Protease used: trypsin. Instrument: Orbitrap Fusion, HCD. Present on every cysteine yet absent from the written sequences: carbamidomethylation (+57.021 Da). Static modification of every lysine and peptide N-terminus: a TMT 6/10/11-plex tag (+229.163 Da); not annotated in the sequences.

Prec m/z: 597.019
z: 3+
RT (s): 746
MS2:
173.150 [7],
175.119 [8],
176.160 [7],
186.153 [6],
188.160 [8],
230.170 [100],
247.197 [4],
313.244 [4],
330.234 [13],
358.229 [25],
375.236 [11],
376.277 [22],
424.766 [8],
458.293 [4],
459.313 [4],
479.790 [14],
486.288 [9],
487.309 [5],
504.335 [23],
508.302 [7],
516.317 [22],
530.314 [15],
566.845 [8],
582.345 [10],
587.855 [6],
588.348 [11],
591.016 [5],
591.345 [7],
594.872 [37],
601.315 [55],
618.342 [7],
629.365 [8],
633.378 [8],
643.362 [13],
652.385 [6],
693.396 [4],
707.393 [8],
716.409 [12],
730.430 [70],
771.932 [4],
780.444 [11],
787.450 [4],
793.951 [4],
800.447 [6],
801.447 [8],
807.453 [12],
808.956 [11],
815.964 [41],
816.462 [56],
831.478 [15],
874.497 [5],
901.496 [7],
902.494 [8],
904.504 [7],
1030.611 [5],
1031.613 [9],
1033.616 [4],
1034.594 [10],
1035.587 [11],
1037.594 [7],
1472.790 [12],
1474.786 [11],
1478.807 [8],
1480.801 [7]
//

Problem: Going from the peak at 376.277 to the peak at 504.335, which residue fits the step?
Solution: Difference 128.058, in line with glutamine (Q) (residue mass 128.059).

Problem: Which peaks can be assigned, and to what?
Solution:
y1 +K 376.277
y2 +Q 504.335
y3 +E 633.378
y4 +P 730.430
y5 +T 831.478
y6²⁺ +K 594.872
y7²⁺ +D 652.385
y8²⁺ +Q 716.409
b1 +Q 358.229
b2 +Q 486.288
b3 +D 601.315
b4²⁺ +K 479.790
b5²⁺ +T 530.314
b7²⁺ +PE 643.362
b8²⁺ +Q 707.393
y2-NH3 487.309
a1 330.234
a2 458.293
parent-H2O³⁺ 591.016
parent-NH3³⁺ 591.345
internal KT 459.313
cleaved tag 230.170

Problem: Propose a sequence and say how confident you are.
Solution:
1. QQDKTPEQK	confident, 99%

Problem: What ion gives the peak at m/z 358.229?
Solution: It is b1 at m/z 358.229: the first residue (Q), charge 1+.